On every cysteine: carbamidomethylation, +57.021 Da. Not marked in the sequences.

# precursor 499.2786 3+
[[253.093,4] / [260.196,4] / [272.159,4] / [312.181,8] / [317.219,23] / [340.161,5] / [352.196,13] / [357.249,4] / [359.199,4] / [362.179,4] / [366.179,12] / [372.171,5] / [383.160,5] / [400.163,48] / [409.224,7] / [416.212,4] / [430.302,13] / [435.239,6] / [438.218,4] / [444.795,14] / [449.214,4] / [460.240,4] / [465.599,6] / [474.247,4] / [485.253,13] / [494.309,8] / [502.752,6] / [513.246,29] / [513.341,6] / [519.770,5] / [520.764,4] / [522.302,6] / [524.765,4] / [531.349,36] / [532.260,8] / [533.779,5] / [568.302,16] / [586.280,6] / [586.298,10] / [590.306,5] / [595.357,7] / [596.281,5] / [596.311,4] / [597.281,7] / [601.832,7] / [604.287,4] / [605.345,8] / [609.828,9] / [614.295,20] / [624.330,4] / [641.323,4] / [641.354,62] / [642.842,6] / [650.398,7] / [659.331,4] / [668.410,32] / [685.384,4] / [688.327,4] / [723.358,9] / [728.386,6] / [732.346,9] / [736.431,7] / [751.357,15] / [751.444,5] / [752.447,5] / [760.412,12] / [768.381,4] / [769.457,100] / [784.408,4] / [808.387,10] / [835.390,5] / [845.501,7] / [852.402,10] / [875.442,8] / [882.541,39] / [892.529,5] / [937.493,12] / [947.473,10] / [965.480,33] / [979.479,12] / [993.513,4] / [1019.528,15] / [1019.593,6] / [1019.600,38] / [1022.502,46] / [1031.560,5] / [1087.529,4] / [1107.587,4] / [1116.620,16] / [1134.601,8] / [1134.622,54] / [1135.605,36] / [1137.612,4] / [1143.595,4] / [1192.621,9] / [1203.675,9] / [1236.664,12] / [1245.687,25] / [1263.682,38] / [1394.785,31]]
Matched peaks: {"769.457": "y7", "641.354": "y11(2+)", "1134.622": "y10", "400.163": "internal FDH", "882.541": "y8", "1019.600": "y9", "1263.682": "y11-H2O", "531.349": "y5", "965.480": "b8", "668.410": "y6", "1394.785": "y12", "513.246": "internal LFDH", "317.219": "y3", "614.295": "b5", "1116.620": "y10-H2O", "430.302": "y4", "352.196": "internal HIT", "937.493": "a8", "366.179": "internal DHI", "947.473": "b8-H2O", "586.298": "a5", "609.828": "b11-H2O(2+)", "650.398": "y6-H2O", "465.599": "y12(3+)", "513.341": "y5-H2O", "533.779": "b9(2+)", "340.161": "internal THT", "596.281": "b5-H2O", "751.444": "y7-H2O", "590.306": "b10(2+)", "272.159": "internal TLG", "253.093": "internal DH", "260.196": "y2", "524.765": "b9-H2O(2+)", "474.247": "b8-H2O(2+)"}
First choice: TLFDHITHTLGIK
Reliability: confident
PTMs: none | Formula: C69H110N18O19 | Mass error: -3.7 ppm | Backbone bonds with an ion: 11 of 12 | Measured neutral mass: 1494.814 Da

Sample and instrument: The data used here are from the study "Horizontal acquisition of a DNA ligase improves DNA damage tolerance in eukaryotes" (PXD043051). The biological material was derived from Adineta vaga. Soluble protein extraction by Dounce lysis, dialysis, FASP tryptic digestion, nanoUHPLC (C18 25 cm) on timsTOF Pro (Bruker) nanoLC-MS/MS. Conditions of this sample: material: whole animal soluble protein extract. Proteins were digested with trypsin. Spectrometer: timsTOF Pro.